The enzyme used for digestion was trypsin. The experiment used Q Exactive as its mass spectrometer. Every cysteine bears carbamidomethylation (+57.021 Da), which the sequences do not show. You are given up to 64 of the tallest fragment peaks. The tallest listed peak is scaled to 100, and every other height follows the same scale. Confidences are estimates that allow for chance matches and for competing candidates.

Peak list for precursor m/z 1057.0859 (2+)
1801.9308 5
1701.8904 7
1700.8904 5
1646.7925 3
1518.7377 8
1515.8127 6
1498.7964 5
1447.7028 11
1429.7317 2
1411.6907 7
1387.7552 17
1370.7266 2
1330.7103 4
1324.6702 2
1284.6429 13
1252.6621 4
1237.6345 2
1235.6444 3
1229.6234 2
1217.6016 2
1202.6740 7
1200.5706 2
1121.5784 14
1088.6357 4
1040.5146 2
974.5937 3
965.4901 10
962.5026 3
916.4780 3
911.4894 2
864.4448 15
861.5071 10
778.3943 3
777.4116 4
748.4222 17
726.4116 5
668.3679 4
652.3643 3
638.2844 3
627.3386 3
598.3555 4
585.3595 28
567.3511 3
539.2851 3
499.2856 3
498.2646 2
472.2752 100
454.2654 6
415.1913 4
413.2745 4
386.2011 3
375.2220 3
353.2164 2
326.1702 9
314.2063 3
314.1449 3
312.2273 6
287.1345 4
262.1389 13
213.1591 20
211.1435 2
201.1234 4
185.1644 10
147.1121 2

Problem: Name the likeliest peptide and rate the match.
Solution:
- VLVTGQQGQNNLLYLPLDK (prob. 99%)

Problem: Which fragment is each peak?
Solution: y1+ (147.1121), y2+ (262.1389), y3+ (375.2220), y4+ (472.2752), y5+ (585.3595), y6+ (748.4222), y7+ (861.5071), y8+ (974.5937), y9+ (1088.6357), y10+ (1202.6740), y12+ (1387.7552), y13+ (1515.8127), y15+ (1700.8904), y16+ (1801.9308), b2+ (213.1591), b3+ (312.2273), b4+ (413.2745), b6+ (598.3555), b7+ (726.4116), b9+ (911.4894), b12+ (1252.6621), y4-H2O+ (454.2654), y5-H2O+ (567.3511), y12-NH3+ (1370.7266), y13-NH3+ (1498.7964), b12-NH3+ (1235.6444), a2+ (185.1644), internal-VT (201.1234), internal-LP (211.1435), internal-TGQ (287.1345), internal-GQQ (314.1449), internal-LVT (314.2063), internal-PLD (326.1702), internal-VTGQ (386.2011), internal-TGQQ (415.1913), y15+ isotope (1701.8904)
Probably co-isolated: VALGGAQAYYGVTPDLSTFGK/2 at m/z 1058.04, with y6+ (652.3643), b8+ (668.3679), y8+ (864.4448), y9+ (965.4901), y11+ (1121.5784), y12+ (1284.6429), y13+ (1447.7028), y14+ (1518.7377), y15+ (1646.7925)